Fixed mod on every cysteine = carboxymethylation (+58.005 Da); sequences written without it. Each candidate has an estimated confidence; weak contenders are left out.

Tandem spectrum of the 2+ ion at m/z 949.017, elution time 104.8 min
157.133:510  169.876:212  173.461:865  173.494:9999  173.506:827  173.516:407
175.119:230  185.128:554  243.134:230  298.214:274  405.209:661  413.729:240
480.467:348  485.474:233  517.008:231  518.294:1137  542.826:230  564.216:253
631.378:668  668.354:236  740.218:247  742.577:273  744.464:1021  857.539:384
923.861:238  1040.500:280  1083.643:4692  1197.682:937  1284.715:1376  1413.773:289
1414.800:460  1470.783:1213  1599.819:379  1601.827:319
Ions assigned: a2 at 157.133 | y1 at 175.119 | b2 at 185.128 | internal LE at 243.134 | b3 at 298.214 | y3 at 405.209 | y4 at 518.294 | y5 at 631.378 | y6 at 744.464 | y7 at 857.539 | b10 at 1040.500 | y9 at 1083.643 | y10 at 1197.682 | y11 at 1284.715 | y12 at 1413.773 | y13 at 1470.783 | y14 at 1599.819
Putative peptide: ALLEGESNPEILILTER
Reliability: very high
PTMs: none
Chemical formula: C83H141N21O29
Calculated monoisotopic mass: 1896.0204 Da
Share of listed intensity explained: 49%
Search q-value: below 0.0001
Precursor neutral mass: 1896.019 Da

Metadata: Organism(s): Sus scrofa. Conditions of this sample: material: vocal fold; treatment: native (not decellularized). The digestion used trypsin. The instrument used was Orbitrap Fusion.